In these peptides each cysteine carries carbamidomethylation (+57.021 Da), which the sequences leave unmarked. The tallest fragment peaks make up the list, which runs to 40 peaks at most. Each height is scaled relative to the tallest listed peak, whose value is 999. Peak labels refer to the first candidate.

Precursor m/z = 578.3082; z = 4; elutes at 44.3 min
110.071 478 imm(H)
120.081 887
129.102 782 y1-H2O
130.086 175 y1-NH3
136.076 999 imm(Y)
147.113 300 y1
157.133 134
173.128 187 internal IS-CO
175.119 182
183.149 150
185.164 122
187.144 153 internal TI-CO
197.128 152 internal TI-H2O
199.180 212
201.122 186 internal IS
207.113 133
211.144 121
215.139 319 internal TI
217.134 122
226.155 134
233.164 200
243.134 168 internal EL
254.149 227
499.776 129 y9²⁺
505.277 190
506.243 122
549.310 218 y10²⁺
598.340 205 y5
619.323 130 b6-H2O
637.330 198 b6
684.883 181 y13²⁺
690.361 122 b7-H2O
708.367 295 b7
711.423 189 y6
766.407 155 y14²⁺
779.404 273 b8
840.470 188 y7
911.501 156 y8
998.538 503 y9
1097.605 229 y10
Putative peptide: EHGISLAAYGTIVSAELTGRHK
P(correct): 99%
Modifications: none | Molecular formula: C101H164N30O32 | Theoretical neutral mass: 2309.2128 Da | Error: -3.9 ppm | Intensity explained: 71% | Bond coverage: 11 of 21 | Measured neutral mass: 2309.204 Da | Order taken from the database: E1-L6, G10-I12, T18-H21

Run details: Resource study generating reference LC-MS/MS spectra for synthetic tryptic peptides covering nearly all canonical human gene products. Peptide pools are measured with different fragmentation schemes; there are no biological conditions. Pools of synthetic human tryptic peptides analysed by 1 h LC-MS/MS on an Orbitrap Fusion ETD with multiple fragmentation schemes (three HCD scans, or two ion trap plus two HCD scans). Conditions of this sample: run type: standard. The experiment used HCD for fragmentation. Source: synthetic peptides.